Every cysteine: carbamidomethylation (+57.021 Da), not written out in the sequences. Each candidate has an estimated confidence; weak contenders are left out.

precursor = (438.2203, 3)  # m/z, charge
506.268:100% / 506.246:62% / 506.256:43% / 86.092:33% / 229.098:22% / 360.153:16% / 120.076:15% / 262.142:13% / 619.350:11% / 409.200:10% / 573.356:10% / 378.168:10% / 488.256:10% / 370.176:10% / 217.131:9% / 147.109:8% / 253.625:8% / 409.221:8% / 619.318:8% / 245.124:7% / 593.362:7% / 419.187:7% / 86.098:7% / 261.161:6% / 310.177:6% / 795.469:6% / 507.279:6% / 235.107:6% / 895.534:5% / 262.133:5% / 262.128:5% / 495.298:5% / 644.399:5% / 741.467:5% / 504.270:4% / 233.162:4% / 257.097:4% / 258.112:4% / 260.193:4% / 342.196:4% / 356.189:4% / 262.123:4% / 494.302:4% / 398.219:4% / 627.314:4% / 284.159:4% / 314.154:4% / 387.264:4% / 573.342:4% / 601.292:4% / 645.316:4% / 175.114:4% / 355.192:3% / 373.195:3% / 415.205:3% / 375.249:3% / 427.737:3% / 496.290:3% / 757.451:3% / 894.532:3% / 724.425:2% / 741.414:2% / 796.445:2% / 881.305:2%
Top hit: DRHNGNIMLDK
Conf.: probable, 90%
Molecular formula: C53H89N19O18S
Monoisotopic mass: 1311.6354 Da
Mass error: +2.8 ppm
Intensity explained: 28%
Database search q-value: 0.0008
Precursor neutral mass: 1311.639 Da
Residues whose order the peaks leave open: D1-H3, G5-N6, M8-L9, D10-K11
Peak annotations:
86.098 L/I immonium
245.124 y4-NH3++
262.123 b4++
262.142 y2
310.177 y5++
409.200 b3
488.256 y4-H2O
506.268 y4
619.350 y5

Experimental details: Taxonomy: Homo sapiens. The sample: strain: 414C2 induced pluripotent stem cell line; material: cells. The protease used was trypsin. The experiment used TripleTOF 5600 as its mass spectrometer.